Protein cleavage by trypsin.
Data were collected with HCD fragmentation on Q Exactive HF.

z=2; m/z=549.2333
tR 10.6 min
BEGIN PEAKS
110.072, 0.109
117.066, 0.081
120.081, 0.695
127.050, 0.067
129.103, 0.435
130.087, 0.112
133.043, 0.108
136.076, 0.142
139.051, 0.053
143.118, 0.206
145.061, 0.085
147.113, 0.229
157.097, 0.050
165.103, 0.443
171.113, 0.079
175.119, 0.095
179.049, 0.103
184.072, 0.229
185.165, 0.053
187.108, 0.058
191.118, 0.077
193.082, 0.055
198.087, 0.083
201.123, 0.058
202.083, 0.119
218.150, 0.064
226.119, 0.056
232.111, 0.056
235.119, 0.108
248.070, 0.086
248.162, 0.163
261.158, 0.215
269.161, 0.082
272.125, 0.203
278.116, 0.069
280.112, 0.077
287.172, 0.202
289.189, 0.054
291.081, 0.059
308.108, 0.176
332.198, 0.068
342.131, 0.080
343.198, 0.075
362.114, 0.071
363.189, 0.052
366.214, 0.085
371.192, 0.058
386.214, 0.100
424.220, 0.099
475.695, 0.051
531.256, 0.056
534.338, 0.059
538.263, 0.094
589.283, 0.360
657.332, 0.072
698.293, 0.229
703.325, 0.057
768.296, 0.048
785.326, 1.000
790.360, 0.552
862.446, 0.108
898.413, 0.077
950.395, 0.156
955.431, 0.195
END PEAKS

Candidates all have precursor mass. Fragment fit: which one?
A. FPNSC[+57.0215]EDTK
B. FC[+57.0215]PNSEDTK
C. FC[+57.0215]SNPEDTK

C, FC[+57.0215]SNPEDTK. Count of matched b and y ions: 5 for A, 7 for B and 9 for C.

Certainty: almost certain
Ions assigned: {"imm(F)": 120.08, "y1-H2O": 129.10, "y1-NH3": 130.09, "imm(C(cam))": 133.04, "y1": 147.11, "y2": 248.16, "a2": 280.11, "b2": 308.11, "PED internal": 342.13, "C[+57.0215]SN internal": 362.11, "y3": 363.19, "y8(2+)": 475.70, "y5": 589.28, "y6": 703.33, "y7": 790.36, "y8": 950.40}